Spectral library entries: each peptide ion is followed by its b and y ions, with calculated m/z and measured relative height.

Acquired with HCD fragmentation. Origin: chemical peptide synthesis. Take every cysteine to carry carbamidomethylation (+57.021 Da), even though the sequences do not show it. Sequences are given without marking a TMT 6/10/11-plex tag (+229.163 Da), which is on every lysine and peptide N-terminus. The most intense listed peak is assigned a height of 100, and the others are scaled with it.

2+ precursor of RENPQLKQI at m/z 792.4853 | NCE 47
386.271(100) b_1
515.314(39) b_2
617.418(54) y_3
629.357(61) b_3
726.410(34) b_4
854.468(31) b_5
955.614(32) y_6
967.552(34) b_6

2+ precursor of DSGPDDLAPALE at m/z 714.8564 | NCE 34
148.060(24) y_1
261.145(50) y_2
332.182(6) y_3
345.197(26) b_1
429.234(65) y_4
432.229(6) b_2
489.251(11) b_3
500.271(10) y_5
701.330(18) b_5
816.357(100) b_6
929.441(46) b_7
1000.478(80) b_8
1168.568(6) b_10

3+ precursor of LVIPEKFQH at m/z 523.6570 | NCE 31
156.077(96) y_1
284.135(5) y_2
343.254(8) b_1
394.734(9) y_4 2+
431.204(5) y_3
442.323(28) b_2
507.782(22) y_6 2+
555.407(38) b_3
564.324(2) y_7 2+
569.884(58) b_6 2+
613.858(1) y_8 2+
643.418(47) b_7 2+
707.447(100) b_8 2+
781.502(3) b_5
788.462(1) y_4
1014.557(3) y_6

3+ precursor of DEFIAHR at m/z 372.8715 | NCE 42
156.593(7) y_2 2+
175.119(66) y_1
192.111(2) y_3 2+
312.178(18) y_2
322.187(3) y_5 2+
345.197(100) b_1
383.215(57) y_3
474.240(100) b_2
496.299(9) y_4
621.308(16) b_3

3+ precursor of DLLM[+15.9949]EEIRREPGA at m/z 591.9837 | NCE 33
147.076(4) y_2
244.129(39) y_3
343.191(3) y_6 2+
345.197(28) b_1
373.172(1) y_4
399.733(100) y_7 2+
458.281(48) b_2
464.254(38) y_8 2+
528.775(10) y_9 2+
529.273(17) y_5
623.339(1) b_8 2+
701.390(1) b_9 2+
715.377(3) y_12 2+
718.401(4) b_4
847.443(4) b_5
976.486(3) b_6

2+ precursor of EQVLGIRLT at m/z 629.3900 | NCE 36
120.066(5) y_1
233.150(7) y_2
359.213(30) b_1
389.251(6) y_3
487.271(38) b_2
502.335(2) y_4
513.319(100) b_7 2+
559.356(15) y_5
569.861(17) b_8 2+
586.340(56) b_3
672.440(21) y_6
699.424(52) b_4
756.445(95) b_5
771.509(17) y_7
869.529(34) b_6
899.567(45) y_8

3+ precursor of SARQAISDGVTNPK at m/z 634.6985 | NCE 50
237.168(9) y_2 2+
272.674(23) b_3 2+
317.202(33) b_1
336.703(11) b_4 2+
372.222(9) b_5 2+
376.276(63) y_1
388.239(18) b_2
428.764(4) b_6 2+
472.280(3) b_7 2+
473.328(100) y_2
529.793(46) b_8 2+
544.340(27) b_3
558.304(20) b_9 2+
587.371(6) y_3
607.838(2) b_10 2+
672.399(7) b_4
688.419(6) y_4
743.436(6) b_5
844.509(1) y_6
856.520(3) b_6
943.552(4) b_7
1058.579(32) b_8
1115.601(11) b_9
1214.669(1) b_10